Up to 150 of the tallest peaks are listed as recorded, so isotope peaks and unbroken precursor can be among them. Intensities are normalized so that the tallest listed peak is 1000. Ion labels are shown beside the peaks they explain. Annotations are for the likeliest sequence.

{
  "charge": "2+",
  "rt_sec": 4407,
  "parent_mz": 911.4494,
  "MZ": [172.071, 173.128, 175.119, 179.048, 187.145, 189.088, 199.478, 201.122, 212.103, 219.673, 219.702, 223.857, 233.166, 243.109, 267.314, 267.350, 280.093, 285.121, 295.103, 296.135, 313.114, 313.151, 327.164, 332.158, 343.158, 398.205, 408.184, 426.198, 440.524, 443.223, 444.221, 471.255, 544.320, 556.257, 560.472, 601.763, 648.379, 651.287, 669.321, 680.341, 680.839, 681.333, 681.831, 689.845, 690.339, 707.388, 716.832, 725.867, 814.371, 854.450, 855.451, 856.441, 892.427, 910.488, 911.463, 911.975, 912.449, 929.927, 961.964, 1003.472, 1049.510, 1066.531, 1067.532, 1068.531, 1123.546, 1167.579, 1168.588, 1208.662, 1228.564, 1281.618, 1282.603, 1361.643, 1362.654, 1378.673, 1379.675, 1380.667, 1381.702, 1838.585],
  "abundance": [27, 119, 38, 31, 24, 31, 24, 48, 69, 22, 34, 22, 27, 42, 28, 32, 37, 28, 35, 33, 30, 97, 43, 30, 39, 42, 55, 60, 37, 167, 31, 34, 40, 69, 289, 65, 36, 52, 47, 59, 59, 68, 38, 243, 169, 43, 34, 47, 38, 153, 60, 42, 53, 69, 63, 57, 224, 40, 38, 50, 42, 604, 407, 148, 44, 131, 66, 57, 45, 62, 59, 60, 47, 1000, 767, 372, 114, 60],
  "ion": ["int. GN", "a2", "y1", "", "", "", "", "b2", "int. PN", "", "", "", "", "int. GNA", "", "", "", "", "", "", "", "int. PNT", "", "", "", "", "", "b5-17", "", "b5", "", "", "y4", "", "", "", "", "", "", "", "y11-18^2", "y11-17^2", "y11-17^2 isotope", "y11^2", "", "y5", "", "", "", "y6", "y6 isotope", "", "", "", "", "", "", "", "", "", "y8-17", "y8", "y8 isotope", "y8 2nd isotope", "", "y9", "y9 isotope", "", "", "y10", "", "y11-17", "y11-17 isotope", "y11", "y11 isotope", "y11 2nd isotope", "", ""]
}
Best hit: SLGNAPNTPDFYQQLR as its M+1 isotope
How sure: 90%
Modifications: none | Chemical formula: C80H121N23O26 | Monoisotopic mass: 1819.8853 Da | Explained intensity: 66% | Backbone bonds with an ion: 9 of 15 | From protein: cGMP-inhibited 3',5'-cyclic phosphodiesterase 3B (PDE3B, Q13370)

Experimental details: The specimen is from Homo sapiens. Sample details: strain: NB4; material: cells; medium: RPMI-1640; method: label-free nanoLC-MS/MS, Q Exactive, Top10 HCD. Protease: trypsin. Method used for fragmentation: HCD.